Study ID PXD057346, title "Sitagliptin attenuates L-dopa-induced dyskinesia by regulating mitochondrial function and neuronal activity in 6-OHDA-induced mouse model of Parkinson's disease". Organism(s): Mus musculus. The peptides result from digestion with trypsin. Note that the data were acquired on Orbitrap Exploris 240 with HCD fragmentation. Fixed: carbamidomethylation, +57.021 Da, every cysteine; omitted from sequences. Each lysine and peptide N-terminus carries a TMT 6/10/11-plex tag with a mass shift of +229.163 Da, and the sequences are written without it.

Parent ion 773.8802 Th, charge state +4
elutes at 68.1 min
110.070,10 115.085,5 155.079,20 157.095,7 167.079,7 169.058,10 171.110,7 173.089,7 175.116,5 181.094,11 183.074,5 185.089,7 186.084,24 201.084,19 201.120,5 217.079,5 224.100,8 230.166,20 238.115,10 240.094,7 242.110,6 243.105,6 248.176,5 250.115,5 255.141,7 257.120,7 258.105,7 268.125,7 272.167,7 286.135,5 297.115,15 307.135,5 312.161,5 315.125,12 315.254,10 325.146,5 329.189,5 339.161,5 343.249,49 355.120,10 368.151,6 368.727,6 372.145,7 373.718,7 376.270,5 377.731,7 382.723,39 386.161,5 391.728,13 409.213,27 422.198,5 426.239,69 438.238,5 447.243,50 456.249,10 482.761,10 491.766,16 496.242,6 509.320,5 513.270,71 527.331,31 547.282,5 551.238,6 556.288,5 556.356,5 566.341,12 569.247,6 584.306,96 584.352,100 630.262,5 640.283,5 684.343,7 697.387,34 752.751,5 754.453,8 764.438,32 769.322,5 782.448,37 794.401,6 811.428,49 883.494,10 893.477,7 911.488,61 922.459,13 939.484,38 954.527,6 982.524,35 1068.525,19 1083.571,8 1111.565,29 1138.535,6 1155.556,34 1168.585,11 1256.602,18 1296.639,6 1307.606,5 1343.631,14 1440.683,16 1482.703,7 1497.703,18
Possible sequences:
  LPSGPTEAEGQADLGPSTSEQNLASPGPR	99%
Modifications: only the fixed ones; Theoretical neutral mass: 3091.5261 Da; Bond coverage: 25 of 28; Protein match: C2 calcium-dependent domain-containing protein 4C (C2cd4c, Q5HZI2); Species: Mus musculus; Observed mass: 3091.492 Da; Order not fixed by the main ion series: P2-S3, P5-T6, A12-D13
Matched peaks: y1 at 175.116; y2 at 272.167; y3 at 329.189; y4 at 426.239; y5 at 513.270; y6 at 584.306; y7 at 697.387; y8 at 811.428; y9 at 939.484; y10 at 1068.525; y11 at 1155.556; y12 at 1256.602; y13 at 1343.631; y14 at 1440.683; y15 at 1497.703; b1 at 343.249; b3 at 527.331; b4 at 584.352; b6 at 782.448; b7 at 911.488; b8 at 982.524; b9 at 1111.565; b10 at 1168.585; b11 at 1296.639; b13 at 1482.703; y2-NH3 at 255.141; y3-NH3 at 312.161; y4-NH3 at 409.213; y5-NH3 at 496.242; y8-NH3 at 794.401; y9-NH3 at 922.459; y11-NH3 at 1138.535; b3-H2O at 509.320; b4-H2O at 566.341; b6-H2O at 764.438; b7-H2O at 893.477; a1 at 315.254; a4 at 556.356; a6 at 754.453; a7 at 883.494; a8 at 954.527; a9 at 1083.571; internal GP at 155.079; internal PS-CO at 157.095; internal PS-H2O at 167.079; internal LG at 171.110; internal EA-CO at 173.089; internal EA-H2O at 183.074; internal PS at 185.089; internal GQ at 186.084; internal EA at 201.084; internal SE at 217.079; internal PSG-H2O at 224.100; internal EQ-H2O at 240.094; internal PSG at 242.110; internal QN at 243.105; internal GQA at 257.120; internal EQ at 258.105; internal DLG at 286.135; internal EGQ-H2O at 297.115; internal EGQ at 315.125; internal PSGP at 339.161; internal EQN at 372.145; internal AEGQ at 386.161; internal PSGPTE at 569.247; internal PSTSEQ at 630.262; whole tag at 230.166